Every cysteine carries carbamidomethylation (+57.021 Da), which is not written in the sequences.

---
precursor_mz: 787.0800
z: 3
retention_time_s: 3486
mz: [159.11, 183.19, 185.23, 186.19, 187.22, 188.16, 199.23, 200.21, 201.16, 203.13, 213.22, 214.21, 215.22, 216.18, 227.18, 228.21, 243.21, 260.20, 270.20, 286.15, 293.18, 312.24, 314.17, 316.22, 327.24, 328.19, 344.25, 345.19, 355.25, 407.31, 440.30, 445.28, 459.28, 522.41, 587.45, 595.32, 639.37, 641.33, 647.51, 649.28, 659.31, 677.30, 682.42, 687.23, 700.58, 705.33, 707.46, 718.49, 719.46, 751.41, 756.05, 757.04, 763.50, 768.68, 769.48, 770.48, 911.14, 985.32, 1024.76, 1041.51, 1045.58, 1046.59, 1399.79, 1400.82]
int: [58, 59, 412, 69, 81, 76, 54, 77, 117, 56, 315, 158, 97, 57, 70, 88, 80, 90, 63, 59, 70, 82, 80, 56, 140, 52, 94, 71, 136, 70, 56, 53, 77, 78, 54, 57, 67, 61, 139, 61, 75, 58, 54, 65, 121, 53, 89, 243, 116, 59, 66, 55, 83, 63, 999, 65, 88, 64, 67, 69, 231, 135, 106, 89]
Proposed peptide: VLVNLYEEPEKPDDPVDFIK (prob. 99%)
Modifications: none
Calculated monoisotopic mass: 2358.1995 Da
Mass error: +7.9 ppm
Cleavages seen: 9 of 19
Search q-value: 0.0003
Source protein: c-Myc-binding protein (Tb09.211.0775, Q38E79)
Position in protein: 29-48
Species: Trypanosoma brucei
Ion assignments:
a2 185.23
b2 213.22
y2-NH3 243.21
y2 260.20
b3 312.24
y3 407.31
y10++ 587.45
y12++ 700.58
y6 718.49
y6 isotope 719.46
y15++ 911.14
y17++ 1024.76
b18-H2O++ 1041.51
y9 1045.58
y9 isotope 1046.59
y12 1399.79
y12 isotope 1400.82

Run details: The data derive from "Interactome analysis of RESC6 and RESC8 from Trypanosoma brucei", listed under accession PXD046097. Sample species: Trypanosoma brucei. Experimental condition: strain: procyclic form 29-13; material: mitochondrial extract; extract: streptavidin pulldown of biotinylated proteins; genotype: RESC6-TurboID, RESC14 RNAi. The sample was digested using trypsin. Spectra were acquired by HCD fragmentation; the instrument was Orbitrap Fusion Lumos. Fragments were measured at unit resolution, so match them within 0.5 m/z.